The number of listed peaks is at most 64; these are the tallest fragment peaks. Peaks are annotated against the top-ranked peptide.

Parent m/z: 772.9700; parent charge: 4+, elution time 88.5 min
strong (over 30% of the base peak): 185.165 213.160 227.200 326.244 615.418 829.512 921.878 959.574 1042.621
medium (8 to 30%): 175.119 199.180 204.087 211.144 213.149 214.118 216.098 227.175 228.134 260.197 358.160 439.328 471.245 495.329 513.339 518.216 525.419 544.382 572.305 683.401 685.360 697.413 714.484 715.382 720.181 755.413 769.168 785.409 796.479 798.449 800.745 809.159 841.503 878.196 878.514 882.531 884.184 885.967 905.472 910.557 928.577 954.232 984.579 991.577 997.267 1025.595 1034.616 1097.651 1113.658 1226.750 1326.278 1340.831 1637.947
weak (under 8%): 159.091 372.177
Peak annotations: 260.197 [y2]; 544.382 [y5]; 615.418 [y6]; 714.484 [y7]; 829.512 [y8]; 928.577 [y9]; 1042.621 [y10]; 1113.658 [y11]; 1226.750 [y12]; 1097.651 [y20^2]; 884.184 [y24^3]; 921.878 [y25^3]; 959.574 [y26^3]; 997.267 [y27^3]; 213.160 [b2]; 326.244 [b3]; 439.328 [b4]; 697.413 [b6]; 796.479 [b7]; 1025.595 [y10-NH3]; 185.165 [a2]; 199.180 [int. LL-CO]; 214.118 [int. NV]; 227.175 [int. LL]; 228.134 [int. VAG]; 358.160 [int. EEV]; 372.177 [int. LEE]; 471.245 [int. LEEV]
Peptide call: VLLLEEVVKVIQEEKLLANVDVAGKVLK
Assignment confidence: secure, 99%
Alternatives: none found
Mods: none | Elemental formula: C142H250N34O41 | Calculated monoisotopic mass: 3087.8523 Da | Share of listed intensity explained: 64% | Backbone bonds with an ion: 16 of 27 | Source protein: (S)-3-amino-2-methylpropionate transaminase (Gabat, Q8MYV0) | Position in protein: 376-403 | Organism: Drosophila melanogaster | Precursor neutral mass: 3087.851 Da | Stretches of unproven order: K9-L16, G24-V26, L27-K28

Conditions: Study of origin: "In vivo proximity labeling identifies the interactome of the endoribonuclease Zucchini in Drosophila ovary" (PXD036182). The sample originates from Drosophila melanogaster. Ovaries lysed in SDS, acetone precipitated, urea denatured, reduced, alkylated, trypsin digested; biotinylated peptides enriched on streptavidin beads and eluted with acetonitrile/TFA; label-free LC-MS/MS on Orbitrap Eclipse. Proteins were proteolysed with trypsin. The peptide ions were fragmented by HCD; the mass spectrometer was Orbitrap Eclipse.